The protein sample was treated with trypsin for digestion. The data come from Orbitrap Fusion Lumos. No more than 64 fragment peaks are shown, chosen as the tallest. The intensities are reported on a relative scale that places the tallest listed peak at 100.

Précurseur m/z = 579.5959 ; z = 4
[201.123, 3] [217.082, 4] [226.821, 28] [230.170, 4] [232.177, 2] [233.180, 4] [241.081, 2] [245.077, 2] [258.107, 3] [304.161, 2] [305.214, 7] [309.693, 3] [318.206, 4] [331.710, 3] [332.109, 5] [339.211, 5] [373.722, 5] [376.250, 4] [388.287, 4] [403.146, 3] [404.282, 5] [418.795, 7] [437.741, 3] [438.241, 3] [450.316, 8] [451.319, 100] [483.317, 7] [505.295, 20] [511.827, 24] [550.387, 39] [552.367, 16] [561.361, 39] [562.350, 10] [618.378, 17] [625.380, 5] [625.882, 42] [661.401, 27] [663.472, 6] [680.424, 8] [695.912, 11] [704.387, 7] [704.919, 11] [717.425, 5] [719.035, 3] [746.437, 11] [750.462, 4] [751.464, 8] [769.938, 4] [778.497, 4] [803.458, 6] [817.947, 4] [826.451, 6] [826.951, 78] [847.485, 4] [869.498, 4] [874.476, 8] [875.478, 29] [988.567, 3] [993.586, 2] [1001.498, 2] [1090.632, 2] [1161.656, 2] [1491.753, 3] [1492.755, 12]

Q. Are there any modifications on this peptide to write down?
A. Yes. Modification list: a TMTpro tag on the N-terminus, a TMTpro tag on K2 and a TMTpro tag on K13.

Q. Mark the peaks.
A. 451.319 [y1] | 550.387 [y2] | 663.472 [y3] | 778.497 [y4] | 404.282 [b1] | 418.795 [b2^2] | 483.317 [b3^2] | 511.827 [b4^2] | 561.361 [b5^2] | 625.882 [b6^2] | 661.401 [b7^2] | 704.919 [b8^2] | 826.951 [b10^2] | 695.912 [b8-H2O^2] | 817.947 [b10-H2O^2] | 217.082 [internal SE] | 245.077 [internal ED] | 332.109 [internal SED] | 403.146 [internal ASED] | 562.350 [internal K[+304.2071]E] | 305.214 [tag ion]

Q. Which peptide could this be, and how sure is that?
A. [+304.2071]-VK[+304.2071]EGVEASEDLVK[+304.2071] (confidence 0.99)